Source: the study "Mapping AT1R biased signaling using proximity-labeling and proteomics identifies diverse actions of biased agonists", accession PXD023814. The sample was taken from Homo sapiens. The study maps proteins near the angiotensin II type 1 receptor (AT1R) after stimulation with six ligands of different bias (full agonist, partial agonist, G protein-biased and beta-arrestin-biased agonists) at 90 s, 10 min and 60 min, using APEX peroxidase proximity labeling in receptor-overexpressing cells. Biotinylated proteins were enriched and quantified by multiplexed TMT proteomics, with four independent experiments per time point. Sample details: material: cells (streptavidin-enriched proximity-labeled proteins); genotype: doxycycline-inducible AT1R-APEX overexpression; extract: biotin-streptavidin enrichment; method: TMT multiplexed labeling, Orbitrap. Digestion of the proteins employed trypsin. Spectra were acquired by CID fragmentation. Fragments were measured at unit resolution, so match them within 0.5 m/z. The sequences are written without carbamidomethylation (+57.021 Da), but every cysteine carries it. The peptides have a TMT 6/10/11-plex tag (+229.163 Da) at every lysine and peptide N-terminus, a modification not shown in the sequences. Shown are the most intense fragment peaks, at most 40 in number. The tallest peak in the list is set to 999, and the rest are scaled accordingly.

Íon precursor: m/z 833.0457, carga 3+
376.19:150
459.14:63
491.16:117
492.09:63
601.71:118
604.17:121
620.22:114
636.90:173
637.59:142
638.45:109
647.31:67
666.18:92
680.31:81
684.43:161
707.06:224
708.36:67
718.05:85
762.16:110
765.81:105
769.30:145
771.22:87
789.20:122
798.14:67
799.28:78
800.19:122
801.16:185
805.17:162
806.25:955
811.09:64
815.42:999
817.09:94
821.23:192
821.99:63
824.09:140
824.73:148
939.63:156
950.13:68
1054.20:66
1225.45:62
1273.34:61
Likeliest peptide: CSSTGTCAFASSTDQSEDK - fairly high
PTMs: only the fixed ones; Chemical formula: C94[13C]8H163N25[15N]2O41S2; Error: +0.1 ppm; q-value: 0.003; Protein match: BTB/POZ domain-containing protein KCTD12 (KCTD12, Q96CX2); Protein positions: 294-312; Taxon: Homo sapiens; Neutral mass: 2496.115 Da; Specificity: one end was not made by the enzyme
Matched peaks:
- 376.19: y1
- 491.16: y2
- 620.22: y3
- 707.06: y4
- 950.13: y6
- 1225.45: y9
- 601.71: b9++
- 636.90: b10++
- 680.31: b11++
- 939.63: b16++
- 604.17: y9-H2O++
- 459.14: b2-H2O
- 647.31: b4-H2O
- 805.17: b6-H2O
- 806.25: b6-NH3